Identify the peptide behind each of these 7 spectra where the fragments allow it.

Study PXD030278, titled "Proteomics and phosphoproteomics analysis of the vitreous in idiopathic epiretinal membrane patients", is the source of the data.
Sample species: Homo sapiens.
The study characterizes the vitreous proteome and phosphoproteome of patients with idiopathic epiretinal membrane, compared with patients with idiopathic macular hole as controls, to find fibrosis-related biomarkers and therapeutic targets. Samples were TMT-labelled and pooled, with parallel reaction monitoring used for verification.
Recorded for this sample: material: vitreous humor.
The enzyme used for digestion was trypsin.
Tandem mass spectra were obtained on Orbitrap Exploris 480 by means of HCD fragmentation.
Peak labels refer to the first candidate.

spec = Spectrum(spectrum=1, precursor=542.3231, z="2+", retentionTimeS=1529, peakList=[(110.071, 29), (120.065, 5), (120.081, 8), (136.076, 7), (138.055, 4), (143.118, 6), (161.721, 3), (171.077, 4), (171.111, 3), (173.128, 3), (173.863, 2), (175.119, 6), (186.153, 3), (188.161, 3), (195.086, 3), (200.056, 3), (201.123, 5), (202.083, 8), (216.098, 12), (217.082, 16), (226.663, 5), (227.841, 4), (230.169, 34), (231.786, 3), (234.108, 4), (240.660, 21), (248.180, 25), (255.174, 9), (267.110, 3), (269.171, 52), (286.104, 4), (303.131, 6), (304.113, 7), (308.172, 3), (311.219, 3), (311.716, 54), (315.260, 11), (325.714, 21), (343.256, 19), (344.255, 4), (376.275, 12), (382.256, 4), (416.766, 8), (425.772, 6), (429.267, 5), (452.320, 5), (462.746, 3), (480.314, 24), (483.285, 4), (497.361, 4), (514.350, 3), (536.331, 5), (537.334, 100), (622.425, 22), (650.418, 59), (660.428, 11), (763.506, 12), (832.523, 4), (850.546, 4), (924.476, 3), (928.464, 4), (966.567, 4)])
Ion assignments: 120.065 [y1]; 234.108 [y2]; 343.256 [b1]; 480.314 [b2]; 537.334 [b3]; 650.418 [b4]; 325.714 [b4(2+)]; 763.506 [b5]; 382.256 [b5(2+)]; 850.546 [b6]; 425.772 [b6(2+)]; 216.098 [y2-H2O]; 217.082 [y2-NH3]; 303.131 [y3-H2O]; 304.113 [y3-NH3]; 832.523 [b6-H2O]; 416.766 [b6-H2O(2+)]; 315.260 [a1]; 452.320 [a2]; 622.425 [a4]; 173.128 [int. LS-CO]; 195.086 [int. HG]; 201.123 [int. LS]; 202.083 [int. SN]; 308.172 [int. HGI]; 110.071 [Imm-H]; 230.169 [whole tag]
Candidates, best first:
1. [TMT6plex]-IHGILSNT (confident)

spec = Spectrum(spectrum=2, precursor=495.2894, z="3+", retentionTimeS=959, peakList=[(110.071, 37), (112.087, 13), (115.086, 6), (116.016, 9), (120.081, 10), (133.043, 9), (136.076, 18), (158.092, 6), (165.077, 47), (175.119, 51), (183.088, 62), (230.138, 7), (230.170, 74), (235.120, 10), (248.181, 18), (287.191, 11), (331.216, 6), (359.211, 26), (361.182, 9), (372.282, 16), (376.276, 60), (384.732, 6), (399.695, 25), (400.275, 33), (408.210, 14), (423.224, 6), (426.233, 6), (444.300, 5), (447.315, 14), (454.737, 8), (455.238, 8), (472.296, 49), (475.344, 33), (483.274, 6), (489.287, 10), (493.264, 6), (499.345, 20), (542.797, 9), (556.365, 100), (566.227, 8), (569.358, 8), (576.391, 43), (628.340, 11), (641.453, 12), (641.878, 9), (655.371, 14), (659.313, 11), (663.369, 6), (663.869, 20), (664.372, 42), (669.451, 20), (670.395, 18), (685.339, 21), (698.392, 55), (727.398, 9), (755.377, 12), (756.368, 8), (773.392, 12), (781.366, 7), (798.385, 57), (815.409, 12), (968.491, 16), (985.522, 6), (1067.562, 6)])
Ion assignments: 175.119 [y1]; 361.182 [y3]; 815.409 [y7]; 408.210 [y7(2+)]; 985.522 [y9]; 493.264 [y9(2+)]; 542.797 [y10(2+)]; 287.191 [b1]; 400.275 [b2]; 499.345 [b3]; 556.365 [b4]; 669.451 [b5]; 655.371 [b11(2+)]; 158.092 [y1-NH3]; 685.339 [y6-NH3]; 798.385 [y7-NH3]; 399.695 [y7-NH3(2+)]; 968.491 [y9-NH3]; 1067.562 [y10-NH3]; 372.282 [a2]; 641.453 [a5]; 489.287 [p-H2O(3+)]; 455.238 [int. P[Oxidation]GQR]; 112.087 [Imm-R-NH3]; 230.170 [whole tag]
Candidates, best first:
1. [TMT6plex]-GIVGLP[Oxidation]GQRGER (leaning)

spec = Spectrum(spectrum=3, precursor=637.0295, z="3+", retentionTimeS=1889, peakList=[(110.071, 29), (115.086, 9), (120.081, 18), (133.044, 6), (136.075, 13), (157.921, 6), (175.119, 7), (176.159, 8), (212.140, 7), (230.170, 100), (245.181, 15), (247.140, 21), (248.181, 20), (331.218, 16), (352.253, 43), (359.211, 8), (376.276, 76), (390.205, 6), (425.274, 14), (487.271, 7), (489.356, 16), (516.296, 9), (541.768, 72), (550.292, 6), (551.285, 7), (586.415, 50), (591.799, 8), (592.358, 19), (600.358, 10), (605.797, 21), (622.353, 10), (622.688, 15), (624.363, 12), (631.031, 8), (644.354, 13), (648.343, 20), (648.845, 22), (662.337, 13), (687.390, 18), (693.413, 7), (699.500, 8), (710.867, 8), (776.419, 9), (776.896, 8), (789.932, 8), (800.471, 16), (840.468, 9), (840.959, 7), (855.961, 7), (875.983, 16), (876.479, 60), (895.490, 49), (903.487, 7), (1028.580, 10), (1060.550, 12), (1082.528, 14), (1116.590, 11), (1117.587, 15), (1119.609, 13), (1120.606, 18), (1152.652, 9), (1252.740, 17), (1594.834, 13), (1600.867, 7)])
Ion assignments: 376.276 [y1]; 489.356 [y2]; 245.181 [y2(2+)]; 586.415 [y3]; 699.500 [y4]; 1152.652 [y8]; 789.932 [y12(2+)]; 331.218 [b1]; 516.296 [b3]; 644.354 [b4]; 1082.528 [b8]; 624.363 [y9-H2O(2+)]; 840.468 [b6-H2O]; 631.031 [p-H2O(3+)]; 230.170 [whole tag]
Candidates, best first:
1. [TMT6plex]-TGQQLTSDQLPIK[TMT6plex] and a sodium ion in place of a proton (+21.982 Da), position not fixed by the fragments (fairly confident)

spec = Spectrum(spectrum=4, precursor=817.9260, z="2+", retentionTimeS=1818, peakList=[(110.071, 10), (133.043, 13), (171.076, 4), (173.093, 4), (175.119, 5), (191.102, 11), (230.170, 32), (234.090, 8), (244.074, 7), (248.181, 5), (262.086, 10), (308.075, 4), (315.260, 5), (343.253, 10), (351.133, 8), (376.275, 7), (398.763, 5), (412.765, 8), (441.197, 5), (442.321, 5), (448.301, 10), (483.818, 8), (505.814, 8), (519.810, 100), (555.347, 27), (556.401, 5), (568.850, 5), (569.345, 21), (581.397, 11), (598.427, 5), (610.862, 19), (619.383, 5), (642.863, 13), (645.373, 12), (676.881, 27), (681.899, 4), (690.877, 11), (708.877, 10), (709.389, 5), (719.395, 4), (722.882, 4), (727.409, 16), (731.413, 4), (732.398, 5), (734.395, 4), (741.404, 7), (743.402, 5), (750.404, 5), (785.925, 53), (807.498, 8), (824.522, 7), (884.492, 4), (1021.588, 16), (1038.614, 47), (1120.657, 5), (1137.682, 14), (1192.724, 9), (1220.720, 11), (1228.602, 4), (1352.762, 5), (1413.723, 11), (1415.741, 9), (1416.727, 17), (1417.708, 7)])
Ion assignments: 191.102 [y2]; 351.133 [y3]; 343.253 [b1]; 442.321 [b2]; 598.427 [b3]; 824.522 [b5]; 1038.614 [b7]; 519.810 [b7(2+)]; 1137.682 [b8]; 569.345 [b8(2+)]; 642.863 [b9(2+)]; 722.882 [b10(2+)]; 173.093 [y2-H2O]; 1228.602 [y11-CH4SO]; 581.397 [b3-NH3]; 807.498 [b5-NH3]; 1021.588 [b7-NH3]; 1120.657 [b8-NH3]; 1220.720 [b9-CH4SO]; 315.260 [a1]; 785.925 [p-CH4SO(2+)]; 441.197 [int. PEVD]; 133.043 [Imm-C(cam)]; 230.170 [whole tag]
Candidates, best first:
1. [TMT6plex]-LVRPEVDVM[Oxidation]C[Carbamidomethyl]TA (confident)

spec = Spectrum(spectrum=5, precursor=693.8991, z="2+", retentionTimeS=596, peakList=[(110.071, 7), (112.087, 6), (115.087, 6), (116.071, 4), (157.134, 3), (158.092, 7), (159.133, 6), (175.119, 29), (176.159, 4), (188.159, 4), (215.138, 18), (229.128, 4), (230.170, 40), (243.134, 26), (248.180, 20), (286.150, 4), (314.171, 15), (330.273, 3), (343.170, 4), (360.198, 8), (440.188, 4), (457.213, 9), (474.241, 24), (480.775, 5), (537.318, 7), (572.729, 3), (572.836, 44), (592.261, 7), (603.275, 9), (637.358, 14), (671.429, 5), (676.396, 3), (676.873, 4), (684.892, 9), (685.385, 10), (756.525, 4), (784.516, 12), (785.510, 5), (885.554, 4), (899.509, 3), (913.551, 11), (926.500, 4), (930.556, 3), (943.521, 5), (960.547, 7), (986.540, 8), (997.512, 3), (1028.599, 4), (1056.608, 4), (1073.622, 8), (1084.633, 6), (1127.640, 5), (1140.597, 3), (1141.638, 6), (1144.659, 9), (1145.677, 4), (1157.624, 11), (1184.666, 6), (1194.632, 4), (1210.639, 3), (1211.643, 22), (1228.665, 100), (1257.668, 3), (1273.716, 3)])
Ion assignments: 175.119 [y1]; 360.198 [y4]; 474.241 [y5]; 603.275 [y6]; 960.547 [y7]; 480.775 [y7(2+)]; 1073.622 [y8]; 537.318 [y8(2+)]; 1144.659 [y9]; 572.836 [y9(2+)]; 1273.716 [y10]; 637.358 [y10(2+)]; 243.134 [b2]; 314.171 [b3]; 784.516 [b5]; 913.551 [b6]; 1084.633 [b8]; 1141.638 [b9]; 158.092 [y1-NH3]; 229.128 [y2-NH3]; 286.150 [y3-NH3]; 343.170 [y4-NH3]; 457.213 [y5-NH3]; 943.521 [y7-NH3]; 1056.608 [y8-NH3]; 1127.640 [y9-NH3]; 215.138 [a2]; 885.554 [a6]; 684.892 [p-H2O(2+)]; 685.385 [p-NH3(2+)]; 671.429 [int. EALK[TMT6plex]]; 112.087 [Imm-R-NH3]; 230.170 [whole tag]
Candidates, best first:
1. LEALK[TMT6plex]ENGGAR (confident)

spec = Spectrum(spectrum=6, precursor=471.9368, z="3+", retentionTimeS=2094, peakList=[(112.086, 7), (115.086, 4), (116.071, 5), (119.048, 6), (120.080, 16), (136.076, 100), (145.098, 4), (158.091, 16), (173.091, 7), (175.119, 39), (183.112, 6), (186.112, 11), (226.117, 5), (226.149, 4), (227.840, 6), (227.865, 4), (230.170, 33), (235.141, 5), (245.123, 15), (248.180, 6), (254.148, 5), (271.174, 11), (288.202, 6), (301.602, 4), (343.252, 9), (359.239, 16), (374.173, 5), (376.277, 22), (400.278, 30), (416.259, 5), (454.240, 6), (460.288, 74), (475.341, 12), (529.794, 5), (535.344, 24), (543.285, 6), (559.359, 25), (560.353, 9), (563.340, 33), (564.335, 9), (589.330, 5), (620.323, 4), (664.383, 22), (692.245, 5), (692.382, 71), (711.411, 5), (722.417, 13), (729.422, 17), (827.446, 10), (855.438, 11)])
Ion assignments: 175.119 [y1]; 288.202 [y2]; 359.239 [y3]; 460.288 [y4]; 559.359 [y5]; 722.417 [y6]; 343.252 [b1]; 400.278 [b2]; 563.340 [b3]; 692.382 [b4]; 855.438 [b5]; 158.091 [y1-NH3]; 271.174 [y2-NH3]; 535.344 [a3]; 664.383 [a4]; 827.446 [a5]; 145.098 [int. TA-CO]; 173.091 [int. TA]; 112.086 [Imm-R-NH3]; 136.076 [Imm-Y]; 230.170 [whole tag]
Candidates, best first:
1. [TMT6plex]-LGYEYVTAIR (confident)

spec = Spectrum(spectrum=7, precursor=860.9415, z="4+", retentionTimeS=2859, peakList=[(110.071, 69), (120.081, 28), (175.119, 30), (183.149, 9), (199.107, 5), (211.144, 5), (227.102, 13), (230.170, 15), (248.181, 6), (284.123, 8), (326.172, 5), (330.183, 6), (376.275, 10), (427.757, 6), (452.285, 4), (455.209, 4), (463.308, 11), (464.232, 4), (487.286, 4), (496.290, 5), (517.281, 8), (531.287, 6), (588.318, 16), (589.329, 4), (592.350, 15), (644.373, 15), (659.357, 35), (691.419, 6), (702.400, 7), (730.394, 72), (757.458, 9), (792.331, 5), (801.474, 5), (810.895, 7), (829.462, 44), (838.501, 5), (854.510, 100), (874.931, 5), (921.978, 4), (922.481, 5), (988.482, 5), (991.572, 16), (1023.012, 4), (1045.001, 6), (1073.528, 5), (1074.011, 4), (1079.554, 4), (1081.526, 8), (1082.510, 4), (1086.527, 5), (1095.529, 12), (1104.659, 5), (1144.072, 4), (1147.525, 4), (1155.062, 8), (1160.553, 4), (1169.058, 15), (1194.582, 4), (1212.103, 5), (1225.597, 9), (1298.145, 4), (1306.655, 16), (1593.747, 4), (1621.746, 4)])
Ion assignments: 175.119 [y1]; 531.287 [y4]; 644.373 [y5]; 757.458 [y6]; 854.510 [y7]; 427.757 [y7(2+)]; 991.572 [y8]; 496.290 [y8(2+)]; 1104.659 [y9]; 1023.012 [y17(2+)]; 1079.554 [y18(2+)]; 1144.072 [y19(2+)]; 1306.655 [y22(2+)]; 517.281 [b3]; 588.318 [b4]; 659.357 [b5]; 730.394 [b6]; 829.462 [b7]; 487.286 [y8-H2O(2+)]; 1298.145 [y22-NH3(2+)]; 702.400 [a6]; 183.149 [int. PI-CO]; 199.107 [int. PE-CO]; 211.144 [int. PI]; 227.102 [int. PE]; 326.172 [int. VPE]; 452.285 [int. PIIQ]; 110.071 [Imm-H]; 120.081 [Imm-F]; 230.170 [whole tag]
Candidates, best first:
1. [TMT6plex]-GTEAAAVPEVELSDQPENTFLHPIIQIDR with a sodium ion in place of a proton (+21.982 Da) (unlocalised) (fairly confident)